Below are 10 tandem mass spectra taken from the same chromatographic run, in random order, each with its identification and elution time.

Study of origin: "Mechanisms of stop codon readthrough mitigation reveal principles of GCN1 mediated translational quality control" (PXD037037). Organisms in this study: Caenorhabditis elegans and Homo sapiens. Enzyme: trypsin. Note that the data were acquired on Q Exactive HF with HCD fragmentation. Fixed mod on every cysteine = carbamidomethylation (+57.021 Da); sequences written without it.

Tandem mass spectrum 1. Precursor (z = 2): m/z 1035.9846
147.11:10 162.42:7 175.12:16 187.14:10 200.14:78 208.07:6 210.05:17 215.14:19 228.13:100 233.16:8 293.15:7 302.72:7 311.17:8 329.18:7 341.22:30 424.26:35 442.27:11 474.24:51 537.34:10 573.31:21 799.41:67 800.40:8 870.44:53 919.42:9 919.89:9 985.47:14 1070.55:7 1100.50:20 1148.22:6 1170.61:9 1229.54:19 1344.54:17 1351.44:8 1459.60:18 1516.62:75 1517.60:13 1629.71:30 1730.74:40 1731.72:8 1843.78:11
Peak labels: y1 at 175.12 | int(IT-CO) at 187.14 | a2 at 200.14 | int(IT) at 215.14 | b2 at 228.13 | b3 at 341.22 | b4-H2O at 424.26 | b4 at 442.27 | y4 at 474.24 | b5-H2O at 537.34 | y5 at 573.31 | y7 at 799.41 | y8 at 870.44 | y9 at 985.47 | y10 at 1100.50 | y11 at 1229.54 | y13 at 1459.60 | y14 at 1516.62 | y15 at 1629.71 | y16 at 1730.74
Peptide: NIITLGDDEDDAPEVGNQR
Chance of being right: 99%
RT (min): 105.4

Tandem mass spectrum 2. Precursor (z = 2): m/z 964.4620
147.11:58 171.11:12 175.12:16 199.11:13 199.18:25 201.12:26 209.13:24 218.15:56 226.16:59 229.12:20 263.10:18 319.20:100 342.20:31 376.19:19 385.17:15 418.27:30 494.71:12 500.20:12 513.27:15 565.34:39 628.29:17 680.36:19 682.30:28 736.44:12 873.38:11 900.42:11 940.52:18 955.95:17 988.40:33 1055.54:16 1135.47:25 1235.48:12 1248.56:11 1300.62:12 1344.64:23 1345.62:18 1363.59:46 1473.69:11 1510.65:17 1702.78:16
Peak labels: y1 at 147.11 | int(PT-CO) at 171.11 | int(PT) at 199.11 | y2-NH3 at 201.12 | b2-NH3 at 209.13 | y2 at 218.15 | b2 at 226.16 | int(LD) at 229.12 | int(DF) at 263.10 | y3 at 319.20 | int(DFL) at 376.19 | int(PTAD) at 385.17 | y4 at 418.27 | b9^2+ at 494.71 | int(PTADD) at 500.20 | b5 at 513.27 | y5 at 565.34 | b6 at 628.29 | y6 at 680.36 | b12^2+ at 682.30 | b8 at 873.38 | y16^2+ at 900.42 | y8 at 940.52 | parent-NH3^2+ at 955.95 | b9 at 988.40 | y9 at 1055.54 | b10 at 1135.47 | b11 at 1248.56 | y11 at 1300.62 | b12 at 1363.59 | b13 at 1510.65
Peptide: KPTADDNMDFLDFVTAK
Chance of being right: 99%
RT (min): 141.0

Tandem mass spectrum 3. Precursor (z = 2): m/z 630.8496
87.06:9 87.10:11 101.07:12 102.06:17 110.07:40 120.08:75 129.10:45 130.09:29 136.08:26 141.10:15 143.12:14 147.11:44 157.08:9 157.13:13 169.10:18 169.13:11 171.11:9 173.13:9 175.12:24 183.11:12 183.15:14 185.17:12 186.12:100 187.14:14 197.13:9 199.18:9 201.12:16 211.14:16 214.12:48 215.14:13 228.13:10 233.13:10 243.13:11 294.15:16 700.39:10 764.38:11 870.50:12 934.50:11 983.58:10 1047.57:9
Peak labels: a1 at 87.06 | immonium E at 102.06 | y1-H2O at 129.10 | y1-NH3 at 130.09 | y1 at 147.11 | a2 at 186.12 | b2 at 214.12 | y2 at 294.15 | y6-CH4SO at 700.39 | y6 at 764.38 | y8-CH4SO at 870.50 | y8 at 934.50 | y9-CH4SO at 983.58 | y9 at 1047.57
Peptide: NVLGIIEEVM[+15.9949]K
Chance of being right: 99%
RT (min): 140.2

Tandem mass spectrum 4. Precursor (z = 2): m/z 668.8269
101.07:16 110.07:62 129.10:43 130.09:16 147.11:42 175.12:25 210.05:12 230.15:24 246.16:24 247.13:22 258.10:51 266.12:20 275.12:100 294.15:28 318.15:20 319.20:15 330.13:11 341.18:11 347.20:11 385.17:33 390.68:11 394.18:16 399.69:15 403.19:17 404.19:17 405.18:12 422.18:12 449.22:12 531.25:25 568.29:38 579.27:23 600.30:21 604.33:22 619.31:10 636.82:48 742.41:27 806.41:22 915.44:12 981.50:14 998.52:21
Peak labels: immonium Q at 101.07 | immonium H at 110.07 | y1-H2O at 129.10 | y1-NH3 at 130.09 | y1 at 147.11 | y2-CH4SO at 230.15 | a2 at 247.13 | int(HQ) at 266.12 | b2 at 275.12 | y2 at 294.15 | b3-H2O at 385.17 | int(HQQ) at 394.18 | b7-H2O^2+ at 399.69 | b3 at 403.19 | y3-H2O at 404.19 | y3-NH3 at 405.18 | b8-H2O^2+ at 449.22 | b4 at 531.25 | y10-CH4SO^2+ at 568.29 | y10^2+ at 600.30 | parent-CH4SO^2+ at 636.82 | y7-CH4SO at 742.41 | y7 at 806.41 | b8 at 915.44
Peptide: HHQQPTSVQM[+15.9949]K
Chance of being right: 99%
RT (min): 9.4

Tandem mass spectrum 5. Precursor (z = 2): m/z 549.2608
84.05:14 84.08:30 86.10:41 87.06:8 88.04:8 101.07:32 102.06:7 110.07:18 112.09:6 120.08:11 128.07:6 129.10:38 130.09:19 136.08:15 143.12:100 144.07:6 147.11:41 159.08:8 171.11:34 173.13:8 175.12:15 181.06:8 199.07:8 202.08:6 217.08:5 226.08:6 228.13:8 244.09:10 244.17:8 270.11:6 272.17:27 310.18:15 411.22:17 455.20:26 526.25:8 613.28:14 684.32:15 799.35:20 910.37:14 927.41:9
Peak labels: immonium Q-NH3 at 84.05 | immonium K-NH3 at 84.08 | immonium D at 88.04 | immonium Q at 101.07 | y1-H2O at 129.10 | y1-NH3 at 130.09 | immonium Y at 136.08 | a2 at 143.12 | y1 at 147.11 | int(AS) at 159.08 | b2 at 171.11 | int(DT-H2O) at 199.07 | int(DT) at 217.08 | int(VQ) at 228.13 | int(QD) at 244.09 | y2 at 310.18 | y3 at 411.22 | y8-H2O^2+ at 455.20 | y4 at 526.25 | y5 at 613.28 | y6 at 684.32 | y7 at 799.35 | y8-NH3 at 910.37 | y8 at 927.41
Peptide: AVQDASDTYK
Chance of being right: 99%
RT (min): 23.5

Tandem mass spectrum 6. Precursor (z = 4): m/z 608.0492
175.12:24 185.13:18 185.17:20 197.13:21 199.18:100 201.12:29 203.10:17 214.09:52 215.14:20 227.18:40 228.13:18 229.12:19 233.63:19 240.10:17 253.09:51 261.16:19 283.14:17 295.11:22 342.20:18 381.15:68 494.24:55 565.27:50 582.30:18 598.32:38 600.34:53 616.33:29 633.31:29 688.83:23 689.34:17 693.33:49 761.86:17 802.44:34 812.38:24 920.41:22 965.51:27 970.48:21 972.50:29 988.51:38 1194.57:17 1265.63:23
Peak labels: b2 at 253.09 | b5^2+ at 283.14 | b3 at 381.15 | b4 at 494.24 | b5 at 565.27 | y10^2+ at 633.31 | y11-NH3^2+ at 688.83 | b6 at 693.33 | y12^2+ at 761.86 | y6 at 802.44 | y13^2+ at 812.38 | y7 at 965.51 | y9 at 1194.57 | y10 at 1265.63
Peptide: DHQIAQLTEQANDYQERLEK
Chance of being right: 99%
RT (min): 95.7

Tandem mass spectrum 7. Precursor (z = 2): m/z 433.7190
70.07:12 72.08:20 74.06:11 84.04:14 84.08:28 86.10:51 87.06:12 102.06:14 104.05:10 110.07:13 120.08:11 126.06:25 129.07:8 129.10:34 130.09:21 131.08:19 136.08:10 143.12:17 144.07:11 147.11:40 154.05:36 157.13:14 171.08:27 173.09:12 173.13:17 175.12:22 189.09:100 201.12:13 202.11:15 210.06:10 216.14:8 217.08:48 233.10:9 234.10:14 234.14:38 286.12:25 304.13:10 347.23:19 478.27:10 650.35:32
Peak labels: immonium T at 74.06 | immonium E-H2O at 84.04 | immonium K-NH3 at 84.08 | immonium L/I at 86.10 | immonium E at 102.06 | immonium M at 104.05 | y1-H2O at 129.10 | y1-NH3 at 130.09 | y1 at 147.11 | int(AT) at 173.09 | int(LS-CO) at 173.13 | a2 at 189.09 | int(LS) at 201.12 | y2-H2O at 216.14 | b2 at 217.08 | int(TM) at 233.10 | y2 at 234.14 | int(ATM-H2O) at 286.12 | int(ATM) at 304.13 | y3 at 347.23 | y4 at 478.27 | y6 at 650.35
Peptide: SEATMLSK
Chance of being right: 99%
RT (min): 30.1

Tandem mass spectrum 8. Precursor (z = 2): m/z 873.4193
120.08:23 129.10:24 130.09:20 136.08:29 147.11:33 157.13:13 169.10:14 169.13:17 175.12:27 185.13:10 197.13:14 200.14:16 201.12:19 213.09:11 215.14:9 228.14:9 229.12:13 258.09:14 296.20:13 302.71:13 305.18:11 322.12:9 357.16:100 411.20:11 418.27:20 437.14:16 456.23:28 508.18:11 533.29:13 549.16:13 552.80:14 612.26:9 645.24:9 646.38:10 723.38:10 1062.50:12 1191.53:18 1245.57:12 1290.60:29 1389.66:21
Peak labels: y1-H2O at 129.10 | y1-NH3 at 130.09 | y1 at 147.11 | int(PV-CO) at 169.13 | int(PV) at 197.13 | y2-H2O at 200.14 | y2-NH3 at 201.12 | int(VE) at 229.12 | b2 at 258.09 | int(PVV) at 296.20 | y3 at 305.18 | b3 at 357.16 | y4 at 418.27 | b4 at 456.23 | y5 at 533.29 | y6 at 646.38 | y10 at 1062.50 | y11 at 1191.53 | y12 at 1290.60 | y13 at 1389.66
Peptide: CPVVVEDDADIDISAK
Chance of being right: 99%
RT (min): 103.2

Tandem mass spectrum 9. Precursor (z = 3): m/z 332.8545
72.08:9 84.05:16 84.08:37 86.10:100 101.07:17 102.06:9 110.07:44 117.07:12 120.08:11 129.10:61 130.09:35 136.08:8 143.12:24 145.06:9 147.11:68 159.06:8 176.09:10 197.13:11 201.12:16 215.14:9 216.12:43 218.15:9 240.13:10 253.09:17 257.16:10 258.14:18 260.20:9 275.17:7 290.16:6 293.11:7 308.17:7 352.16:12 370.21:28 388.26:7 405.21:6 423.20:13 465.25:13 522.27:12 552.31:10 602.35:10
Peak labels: immonium V at 72.08 | immonium Q-NH3 at 84.05 | immonium K-NH3 at 84.08 | immonium L/I at 86.10 | immonium Q at 101.07 | immonium H at 110.07 | a2 at 117.07 | y1-H2O at 129.10 | y1-NH3 at 130.09 | b2 at 145.06 | y1 at 147.11 | b3-H2O at 240.13 | int(HD) at 253.09 | y2-H2O at 257.16 | b3 at 258.14 | y2 at 275.17 | int(GIH) at 308.17 | int(HDV) at 352.16 | y6^2+ at 370.21 | y3 at 388.26 | int(GIHD) at 423.20 | int(IHDV) at 465.25 | y5 at 602.35
Peptide: SGIHDVLQK
Chance of being right: 99%
RT (min): 42.2

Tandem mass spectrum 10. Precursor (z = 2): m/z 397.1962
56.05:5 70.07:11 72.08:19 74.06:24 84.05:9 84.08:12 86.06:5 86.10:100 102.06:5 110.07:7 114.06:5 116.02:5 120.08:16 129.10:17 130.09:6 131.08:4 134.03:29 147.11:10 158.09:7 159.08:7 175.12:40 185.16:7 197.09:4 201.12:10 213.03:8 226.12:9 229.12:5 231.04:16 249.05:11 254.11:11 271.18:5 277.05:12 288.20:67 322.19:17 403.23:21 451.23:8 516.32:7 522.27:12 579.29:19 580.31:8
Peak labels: immonium T at 74.06 | immonium E-H2O at 84.05 | a1 at 86.06 | immonium E at 102.06 | b1 at 114.06 | immonium F at 120.08 | y1-NH3 at 158.09 | y1 at 175.12 | b2-H2O at 197.09 | b3-H2O at 254.11 | y2 at 322.19 | y3 at 451.23 | y4 at 522.27 | y5 at 579.29
Peptide: [+42.0106]-ATGAEFR
Chance of being right: 99%
RT (min): 53.8